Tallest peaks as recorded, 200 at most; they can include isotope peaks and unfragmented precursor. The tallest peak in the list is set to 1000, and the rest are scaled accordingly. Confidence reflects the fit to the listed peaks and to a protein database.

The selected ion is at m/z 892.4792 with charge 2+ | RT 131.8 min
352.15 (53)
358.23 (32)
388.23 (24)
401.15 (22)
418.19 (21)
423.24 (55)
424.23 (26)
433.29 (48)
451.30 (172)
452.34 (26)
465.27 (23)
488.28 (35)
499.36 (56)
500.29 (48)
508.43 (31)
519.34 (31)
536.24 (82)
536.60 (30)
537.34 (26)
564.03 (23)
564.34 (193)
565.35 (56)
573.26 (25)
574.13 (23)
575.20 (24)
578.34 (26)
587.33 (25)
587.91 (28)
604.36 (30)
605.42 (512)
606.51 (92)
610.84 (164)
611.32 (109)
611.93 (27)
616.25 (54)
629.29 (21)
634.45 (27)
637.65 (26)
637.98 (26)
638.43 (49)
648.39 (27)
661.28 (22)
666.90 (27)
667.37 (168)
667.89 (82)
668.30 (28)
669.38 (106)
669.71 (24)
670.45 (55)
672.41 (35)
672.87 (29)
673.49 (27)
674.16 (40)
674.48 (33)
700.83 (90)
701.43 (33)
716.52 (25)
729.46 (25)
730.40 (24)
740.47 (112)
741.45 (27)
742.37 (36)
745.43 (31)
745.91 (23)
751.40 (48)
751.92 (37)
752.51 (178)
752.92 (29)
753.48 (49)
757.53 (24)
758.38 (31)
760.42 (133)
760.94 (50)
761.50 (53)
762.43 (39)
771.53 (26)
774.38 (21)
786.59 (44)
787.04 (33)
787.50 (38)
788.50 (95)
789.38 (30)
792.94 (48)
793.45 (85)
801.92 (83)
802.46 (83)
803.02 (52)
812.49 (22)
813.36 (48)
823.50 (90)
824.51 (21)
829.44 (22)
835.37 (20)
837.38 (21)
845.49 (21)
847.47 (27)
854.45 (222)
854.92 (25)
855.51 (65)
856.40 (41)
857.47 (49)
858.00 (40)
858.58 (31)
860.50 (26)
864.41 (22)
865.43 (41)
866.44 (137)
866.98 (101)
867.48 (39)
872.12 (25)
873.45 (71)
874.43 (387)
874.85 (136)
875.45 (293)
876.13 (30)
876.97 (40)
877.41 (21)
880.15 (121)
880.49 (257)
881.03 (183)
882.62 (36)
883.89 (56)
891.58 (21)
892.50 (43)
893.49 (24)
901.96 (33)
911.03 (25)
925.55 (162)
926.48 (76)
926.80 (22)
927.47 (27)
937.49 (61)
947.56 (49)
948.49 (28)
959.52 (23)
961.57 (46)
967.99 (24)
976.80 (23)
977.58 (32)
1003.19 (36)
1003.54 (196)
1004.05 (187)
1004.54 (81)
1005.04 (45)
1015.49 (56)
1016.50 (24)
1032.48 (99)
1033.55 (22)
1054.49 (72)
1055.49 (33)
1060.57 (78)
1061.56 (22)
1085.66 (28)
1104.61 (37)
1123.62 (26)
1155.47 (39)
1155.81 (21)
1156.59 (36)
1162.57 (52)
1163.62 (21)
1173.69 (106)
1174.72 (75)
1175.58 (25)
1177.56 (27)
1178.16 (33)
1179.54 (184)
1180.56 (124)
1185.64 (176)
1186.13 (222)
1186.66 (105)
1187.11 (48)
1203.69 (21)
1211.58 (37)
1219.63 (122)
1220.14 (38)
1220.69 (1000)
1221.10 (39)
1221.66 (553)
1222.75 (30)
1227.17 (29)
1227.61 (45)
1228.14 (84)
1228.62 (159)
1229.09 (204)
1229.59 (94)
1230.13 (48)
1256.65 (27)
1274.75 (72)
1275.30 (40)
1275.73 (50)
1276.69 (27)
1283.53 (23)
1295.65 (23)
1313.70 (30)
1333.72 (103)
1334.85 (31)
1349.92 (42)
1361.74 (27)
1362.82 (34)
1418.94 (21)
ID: MYGVLPWNAFPGK(+304.21)
Match probability: 99%
Lower-ranked matches: none in contention
Modifications: an iTRAQ 8-plex tag on K13
Elemental formula: C79[13C]7H126N19[15N]O19S
Intensity explained: 27%
Taxon: Homo sapiens
Assigned peaks: 508.43 = y2 +GK(+304.21), 605.42 = y3 +P, 752.51 = y4 +F, 823.50 = y5 +A, 1123.62 = y7 +WN, 1220.69 = y8 +P, 610.84 = y8++, 667.37 = y9++ +L, 352.15 = b3 +MYG, 564.34 = b5 +VL, 661.28 = b6 +P, 847.47 = b7 +W, 961.57 = b8 +N, 1032.48 = b9 +A, 1179.54 = b10 +F, 829.44 = b7-H2O, 1015.49 = b9-NH3, 1162.57 = b10-NH3, 423.24 = a4, 536.24 = a5, 451.30 = y1 or b4, 1333.72 = y9 or b12, 565.35 = b5 isotope, 606.51 = y3 isotope, 824.51 = y5 isotope, 1016.50 = b9-NH3 isotope, 1033.55 = b9 isotope, 1163.62 = b10-NH3 isotope, 1180.56 = b10 isotope

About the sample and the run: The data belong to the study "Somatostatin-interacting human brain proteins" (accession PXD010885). Sample source (organism): Homo sapiens. Proteolysis: trypsin. Mass spectrometer Orbitrap Fusion ETD, fragmentation CID. Fragment m/z values are accurate only to about 0.5.